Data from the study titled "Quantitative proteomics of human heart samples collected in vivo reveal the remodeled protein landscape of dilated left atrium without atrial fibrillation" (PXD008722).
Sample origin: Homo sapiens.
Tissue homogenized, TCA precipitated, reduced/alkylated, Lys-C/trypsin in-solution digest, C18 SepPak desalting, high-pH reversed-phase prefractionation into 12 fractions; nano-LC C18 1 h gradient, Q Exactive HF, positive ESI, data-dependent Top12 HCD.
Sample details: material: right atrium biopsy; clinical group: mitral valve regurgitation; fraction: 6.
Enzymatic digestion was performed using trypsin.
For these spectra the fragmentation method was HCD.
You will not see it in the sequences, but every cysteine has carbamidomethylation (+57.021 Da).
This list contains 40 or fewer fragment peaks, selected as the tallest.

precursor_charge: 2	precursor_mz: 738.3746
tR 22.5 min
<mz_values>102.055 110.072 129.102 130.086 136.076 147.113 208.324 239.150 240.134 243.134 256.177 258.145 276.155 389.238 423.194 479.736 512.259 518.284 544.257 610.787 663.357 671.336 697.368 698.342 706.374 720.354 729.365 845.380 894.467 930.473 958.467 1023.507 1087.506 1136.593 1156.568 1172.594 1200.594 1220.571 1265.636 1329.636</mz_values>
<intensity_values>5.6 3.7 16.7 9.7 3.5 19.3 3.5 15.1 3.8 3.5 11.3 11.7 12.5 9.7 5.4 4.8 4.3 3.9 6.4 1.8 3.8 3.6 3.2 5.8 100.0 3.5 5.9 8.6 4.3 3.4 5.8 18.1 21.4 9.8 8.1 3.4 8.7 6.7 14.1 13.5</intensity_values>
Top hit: VRPSEEM(ox)LELEK [0.99]
Modifications: oxidation on M7
Molecular formula: C62H106N16O23S
Precursor error: +0.6 ppm
Cleavages seen: 7 of 11
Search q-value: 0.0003
Source protein: PALM2-AKAP2 fusion protein (PALM2AKAP2, Q9Y2D5)
Residues: 440-451
Species: Homo sapiens
Order not fixed by the main ion series: V1-R2, P3-E6
Fragment matches: parent-CH4SO++ (706.37), b9 (1087.51), y1 (147.11), b9-CH4SO (1023.51), y1-H2O (129.10), b2-NH3 (239.15), b11-CH4SO (1265.64), b11 (1329.64), y2 (276.16), y2-H2O (258.15), b2 (256.18), b10-CH4SO (1136.59), y3 (389.24), y1-NH3 (130.09), b10 (1200.59), b7 (845.38), y10-CH4SO (1156.57), y10 (1220.57), b9++ (544.26), parent-H2O++ (729.37), b8 (958.47), b6 (698.34), imm(E) (102.06), b7++ (423.19), b8++ (479.74), b8-CH4SO (894.47), y4 (518.28), internal LE (243.13), a8 (930.47), a10 (1172.59), y10++ (610.79)